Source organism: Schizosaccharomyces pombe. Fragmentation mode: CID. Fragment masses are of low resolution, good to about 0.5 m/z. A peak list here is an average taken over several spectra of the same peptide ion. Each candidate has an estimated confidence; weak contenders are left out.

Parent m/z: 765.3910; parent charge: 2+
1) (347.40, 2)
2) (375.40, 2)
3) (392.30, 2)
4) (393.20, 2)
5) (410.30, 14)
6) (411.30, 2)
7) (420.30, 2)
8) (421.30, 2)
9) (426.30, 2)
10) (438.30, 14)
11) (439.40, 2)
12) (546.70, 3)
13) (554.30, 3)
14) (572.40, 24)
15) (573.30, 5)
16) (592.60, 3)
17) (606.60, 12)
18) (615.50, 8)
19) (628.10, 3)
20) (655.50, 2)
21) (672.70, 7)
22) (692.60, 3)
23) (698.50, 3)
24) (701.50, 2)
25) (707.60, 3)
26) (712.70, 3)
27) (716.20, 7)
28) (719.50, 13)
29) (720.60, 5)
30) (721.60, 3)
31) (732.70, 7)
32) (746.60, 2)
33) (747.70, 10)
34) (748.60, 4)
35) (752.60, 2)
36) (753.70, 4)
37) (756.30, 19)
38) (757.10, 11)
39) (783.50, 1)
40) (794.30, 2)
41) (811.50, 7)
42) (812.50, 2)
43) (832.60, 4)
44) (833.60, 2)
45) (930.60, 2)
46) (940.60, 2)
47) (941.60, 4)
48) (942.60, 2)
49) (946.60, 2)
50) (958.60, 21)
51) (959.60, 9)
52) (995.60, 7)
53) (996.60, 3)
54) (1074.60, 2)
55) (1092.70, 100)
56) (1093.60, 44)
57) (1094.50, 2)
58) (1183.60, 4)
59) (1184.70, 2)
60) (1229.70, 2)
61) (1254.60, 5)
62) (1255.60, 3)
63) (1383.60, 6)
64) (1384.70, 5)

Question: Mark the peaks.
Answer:
410.30 → a4
420.30 → b4-H2O
438.30 → b4
439.40 → b4 13C
554.30 → y6-H2O
572.40 → y6
573.30 → y6 13C
606.60 → y11-H2O++
615.50 → y11++
698.50 → b6
701.50 → y7-H2O
719.50 → y7
720.60 → y7 13C
756.30 → p-H2O++
811.50 → b7
812.50 → b7 13C
832.60 → y8
833.60 → y8 13C
940.60 → b8-H2O
941.60 → b8-NH3
942.60 → b8-NH3 13C
958.60 → b8
959.60 → b8 13C
995.60 → y9
996.60 → y9 13C
1074.60 → y10-H2O
1092.70 → y10
1093.60 → y10 13C
1183.60 → b11
1184.70 → b11 13C
1254.60 → b12
1255.60 → b12 13C

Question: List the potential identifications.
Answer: VSNHPYLFPGAAEK
P(correct): 99%